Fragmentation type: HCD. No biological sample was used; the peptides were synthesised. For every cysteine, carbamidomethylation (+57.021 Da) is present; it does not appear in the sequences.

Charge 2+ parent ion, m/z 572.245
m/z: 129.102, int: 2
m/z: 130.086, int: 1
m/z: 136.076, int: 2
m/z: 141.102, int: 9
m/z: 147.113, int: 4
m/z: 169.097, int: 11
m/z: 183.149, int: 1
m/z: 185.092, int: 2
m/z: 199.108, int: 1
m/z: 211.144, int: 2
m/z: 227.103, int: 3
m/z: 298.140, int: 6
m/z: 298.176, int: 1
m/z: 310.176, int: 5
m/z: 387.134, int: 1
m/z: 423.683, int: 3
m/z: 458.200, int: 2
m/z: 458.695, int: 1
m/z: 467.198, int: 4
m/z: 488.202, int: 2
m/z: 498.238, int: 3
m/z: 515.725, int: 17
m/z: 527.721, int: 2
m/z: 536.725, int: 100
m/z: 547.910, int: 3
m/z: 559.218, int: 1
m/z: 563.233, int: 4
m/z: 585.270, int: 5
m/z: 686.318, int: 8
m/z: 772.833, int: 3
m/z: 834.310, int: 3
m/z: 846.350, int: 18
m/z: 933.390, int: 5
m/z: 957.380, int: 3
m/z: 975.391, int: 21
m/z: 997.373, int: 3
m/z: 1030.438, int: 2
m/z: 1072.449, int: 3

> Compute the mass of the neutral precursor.
In daltons, 1142.475, from (m/z − 1.00728) × 2.

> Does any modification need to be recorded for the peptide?
None to report.

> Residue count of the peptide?
It has 10 residues.

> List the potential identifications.
APECTSGMYK
Match probability: 99%
Could also be: nothing close

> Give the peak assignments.
* 147.11 = y1
* 310.18 = y2
* 498.24 = y4
* 585.27 = y5
* 686.32 = y6
* 846.35 = y7
* 975.39 = y8
* 488.20 = y8++
* 1072.45 = y9
* 536.73 = y9++
* 169.10 = b2
* 298.14 = b3
* 559.22 = b5
* 834.31 = b8
* 997.37 = b9
* 129.10 = y1-H2O
* 130.09 = y1-NH3
* 957.38 = y8-H2O
* 527.72 = y9-H2O++
* 141.10 = a2
* 563.23 = precursor-H2O++
* 199.11 = internal PE-CO
* 227.10 = internal PE
* 387.13 = internal PEC
* 136.08 = immonium Y

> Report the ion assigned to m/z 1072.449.
The peak at m/z 1072.449 is assigned to y9, which represents the last 9 residues (PECTSGMYK), charge 1+.

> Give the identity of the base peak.
Identity of m/z 536.725: y9++ - the last 9 residues (PECTSGMYK), charge 2+.

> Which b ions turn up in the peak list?
b2, b3, b5, b8 and b9.

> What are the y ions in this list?
y1, y2, y4, y5, y6, y7, y8 and y9.